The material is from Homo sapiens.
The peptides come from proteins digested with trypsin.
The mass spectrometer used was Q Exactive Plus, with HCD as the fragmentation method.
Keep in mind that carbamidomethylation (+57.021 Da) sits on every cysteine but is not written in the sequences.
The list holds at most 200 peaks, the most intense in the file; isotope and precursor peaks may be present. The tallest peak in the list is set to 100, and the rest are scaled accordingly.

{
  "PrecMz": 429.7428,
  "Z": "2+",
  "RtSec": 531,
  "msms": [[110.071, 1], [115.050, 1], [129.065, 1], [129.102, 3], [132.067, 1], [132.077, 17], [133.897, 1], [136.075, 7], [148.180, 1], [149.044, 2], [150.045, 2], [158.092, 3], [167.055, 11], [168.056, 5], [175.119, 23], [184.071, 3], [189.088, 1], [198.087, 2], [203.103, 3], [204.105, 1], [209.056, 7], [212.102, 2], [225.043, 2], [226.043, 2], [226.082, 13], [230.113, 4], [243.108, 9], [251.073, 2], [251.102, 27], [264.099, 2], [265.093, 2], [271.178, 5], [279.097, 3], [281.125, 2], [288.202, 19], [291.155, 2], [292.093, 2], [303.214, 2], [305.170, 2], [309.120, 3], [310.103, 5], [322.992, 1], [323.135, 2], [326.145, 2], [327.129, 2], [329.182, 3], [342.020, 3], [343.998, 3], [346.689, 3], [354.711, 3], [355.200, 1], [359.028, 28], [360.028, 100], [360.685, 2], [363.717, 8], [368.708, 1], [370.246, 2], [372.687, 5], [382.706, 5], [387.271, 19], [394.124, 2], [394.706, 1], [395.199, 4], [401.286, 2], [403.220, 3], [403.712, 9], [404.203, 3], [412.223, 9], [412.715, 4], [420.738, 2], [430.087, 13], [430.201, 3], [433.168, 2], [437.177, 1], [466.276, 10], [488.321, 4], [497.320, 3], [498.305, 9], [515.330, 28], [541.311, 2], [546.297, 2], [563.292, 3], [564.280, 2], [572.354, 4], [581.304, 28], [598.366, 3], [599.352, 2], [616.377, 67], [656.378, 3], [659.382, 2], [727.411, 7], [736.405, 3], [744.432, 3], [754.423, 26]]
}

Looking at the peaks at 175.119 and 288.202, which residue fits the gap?
Gap of 113.083 observed, consistent with residue mass 113.084 for leucine or isoleucine (L/I).

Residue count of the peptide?
Length: 7 residues.

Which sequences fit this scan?
NQTQVLR - 99%

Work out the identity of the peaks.
y1 +R (175.119), y2 +L (288.202), y3 +V (387.271), y4 +Q (515.330), y5 +T (616.377), y6 +Q (744.432), b2 +NQ (243.108), y1-NH3 (158.092), y2-NH3 (271.178), y3-NH3 (370.246), y4-H2O (497.320), y4-NH3 (498.305), y5-H2O (598.366), y5-NH3 (599.352), y6-NH3 (727.411), y6-H2O^2 (363.717), b2-NH3 (226.082), b3-H2O (326.145), b3-NH3 (327.129), parent-H2O^2 (420.738), int TQV (329.182)